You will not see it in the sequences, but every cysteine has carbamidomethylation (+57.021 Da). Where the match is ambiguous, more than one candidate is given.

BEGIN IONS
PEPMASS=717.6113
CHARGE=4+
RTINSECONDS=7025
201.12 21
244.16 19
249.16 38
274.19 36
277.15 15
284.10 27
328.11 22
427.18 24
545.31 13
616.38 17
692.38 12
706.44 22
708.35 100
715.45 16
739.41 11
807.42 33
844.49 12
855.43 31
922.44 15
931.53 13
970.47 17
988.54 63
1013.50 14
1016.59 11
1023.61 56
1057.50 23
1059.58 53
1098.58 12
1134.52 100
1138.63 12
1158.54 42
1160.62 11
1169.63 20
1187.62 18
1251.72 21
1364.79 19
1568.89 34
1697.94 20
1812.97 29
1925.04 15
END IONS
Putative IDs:
#1 LGGTM(+15.99)TDSYLDEGFLLDKRPGVNQPK, probability 90%
Chemical formula: C125H199N33O42S
Calculated monoisotopic mass: 2866.4171 Da
Mass error: -0.4 ppm
Explained intensity: 20%
Cleavages seen: 9 of 25
Protein: T-complex protein 1 subunit beta (G4VQK1)
Location: 157-182
Explained peaks:
| m/z | ion |
|---|---|
| 1023.61 | y(9)+ |
| 1568.89 | y(14)+ |
| 1812.97 | y(16)+ |
| 1251.72 | y(11)+ |
| 1697.94 | y(15)+ |
| 244.16 | y(2)+ |
| 1364.79 | y(12)+ |
| 1138.63 | y(10)+ |
| 739.41 | y(7)+ |
Likely interfering peptide: WNPDDVPYLCR (2+, m/z 717.83): y(5)+ 708.35, y(6)+ 807.42, y(7)+ 922.44, y(9)+ 1134.52

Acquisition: The sample was sourced from Schistosoma mansoni. Conditions of this sample: material: male posterior third (back end); time: adult, 45 days after mouse infection; sex: male. Protease: trypsin.